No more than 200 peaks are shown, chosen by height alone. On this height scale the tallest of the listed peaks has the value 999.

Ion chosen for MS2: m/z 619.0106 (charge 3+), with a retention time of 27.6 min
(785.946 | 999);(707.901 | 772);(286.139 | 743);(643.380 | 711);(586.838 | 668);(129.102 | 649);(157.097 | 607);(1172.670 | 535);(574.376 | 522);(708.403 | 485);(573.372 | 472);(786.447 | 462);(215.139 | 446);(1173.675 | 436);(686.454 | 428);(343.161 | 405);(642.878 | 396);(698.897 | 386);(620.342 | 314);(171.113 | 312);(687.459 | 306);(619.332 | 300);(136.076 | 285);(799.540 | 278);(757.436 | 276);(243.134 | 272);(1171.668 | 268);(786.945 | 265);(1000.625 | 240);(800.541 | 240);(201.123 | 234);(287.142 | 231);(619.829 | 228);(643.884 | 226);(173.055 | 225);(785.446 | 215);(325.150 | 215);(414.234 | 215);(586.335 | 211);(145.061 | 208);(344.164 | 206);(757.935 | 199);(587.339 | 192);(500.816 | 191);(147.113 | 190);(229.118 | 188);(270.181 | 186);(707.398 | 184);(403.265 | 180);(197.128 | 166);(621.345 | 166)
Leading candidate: GDLGVEIGDAELIGIQKK
Match probability: 99%
Modifications: none; Formula: C81H139N21O28; Calculated mass: 1854.0098 Da; Precursor error: +0.1 ppm; Share of listed intensity explained: 36%; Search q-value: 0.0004; Neutral mass: 1854.010 Da; Residues whose order the peaks leave open: G1-D2, G8-E11, G14-I15, Q16-K17
Peak annotations: 129.102 y1-H2O, 145.061 a2, 147.113 y1, 173.055 b2, 270.181 internal-LGV, 286.139 b3, 287.142 b3 iso1, 325.150 b4-H2O, 343.161 b4, 344.164 b4 iso1, 403.265 y3, 573.372 y5, 586.335 y11 2+, 642.878 y12 2+, 686.454 y6, 687.459 y6 iso1, 707.398 y13 2+, 785.446 y15 2+, 799.540 y7, 800.541 y7 iso1, 1171.668 y11

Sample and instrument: Metaproteomic analysis of biological traces recovered from historical garments to identify proteins from humans, microbes and other organisms. Thirteen textile samples were analysed. Recorded for this sample: material: biological traces on historical clothing; extract: SDS-PAGE single band, trypsin digest. The digestion used trypsin. Analysis was carried out on Orbitrap Astral.